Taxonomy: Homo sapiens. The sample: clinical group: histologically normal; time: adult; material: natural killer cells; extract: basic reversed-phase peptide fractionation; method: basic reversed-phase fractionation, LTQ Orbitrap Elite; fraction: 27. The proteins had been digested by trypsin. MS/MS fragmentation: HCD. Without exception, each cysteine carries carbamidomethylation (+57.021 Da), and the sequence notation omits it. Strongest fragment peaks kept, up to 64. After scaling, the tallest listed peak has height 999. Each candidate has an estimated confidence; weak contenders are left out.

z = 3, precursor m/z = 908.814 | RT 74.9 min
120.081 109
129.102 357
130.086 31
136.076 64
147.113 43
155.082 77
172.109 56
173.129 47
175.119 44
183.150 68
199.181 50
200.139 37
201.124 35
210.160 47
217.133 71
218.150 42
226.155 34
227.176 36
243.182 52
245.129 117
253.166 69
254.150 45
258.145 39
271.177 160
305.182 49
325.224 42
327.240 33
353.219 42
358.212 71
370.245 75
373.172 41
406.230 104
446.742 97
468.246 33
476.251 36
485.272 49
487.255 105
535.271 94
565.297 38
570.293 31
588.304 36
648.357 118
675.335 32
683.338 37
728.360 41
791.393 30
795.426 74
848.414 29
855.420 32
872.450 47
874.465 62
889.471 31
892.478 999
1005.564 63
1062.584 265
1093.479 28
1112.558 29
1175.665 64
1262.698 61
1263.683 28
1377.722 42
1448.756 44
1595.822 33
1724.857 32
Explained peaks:
147.113,y1 +K
218.150,y2 +A
305.182,y3 +S
406.230,y4 +T
535.271,y5 +E
648.357,y6 +L
795.426,y7 +F
892.478,y8 +P
446.742,y8 2+
1005.564,y9 +I
1062.584,y10 +G
1175.665,y11 +L
1262.698,y12 +S
1377.722,y13 +D
1448.756,y14 +A
1595.822,y15 +F
172.109,b1 +[Carbamyl]-K
271.177,b2 +V
370.245,b3 +V
485.272,b4 +D
872.450,b8
565.297,b10 2+ +KE
129.102,y1-H2O
130.086,y1-NH3
200.139,y2-H2O
201.124,y2-NH3
874.465,y8-H2O
253.166,b2-H2O
254.150,b2-NH3
353.219,b3-NH3
468.246,b4-NH3
683.338,b6-NH3
855.420,b8-NH3
1112.558,b10-NH3
243.182,a2
217.133,int. PF-CO
245.129,int. PF
258.145,int. KE
358.212,int. IPF
373.172,int. DSLG
476.251,int. AKEF
487.255,int. PFLE
588.304,int. PFLET
675.335,int. PFLETS
120.081,imm. F
Sequence: [Carbamyl]-KVVDNTTAKEFADSLGIPFLETSAK, near certain
PTMs: carbamylation on the N-terminus
Molecular formula: C121H194N30O41
Explained intensity: 84%
Cleavages seen: 20 of 24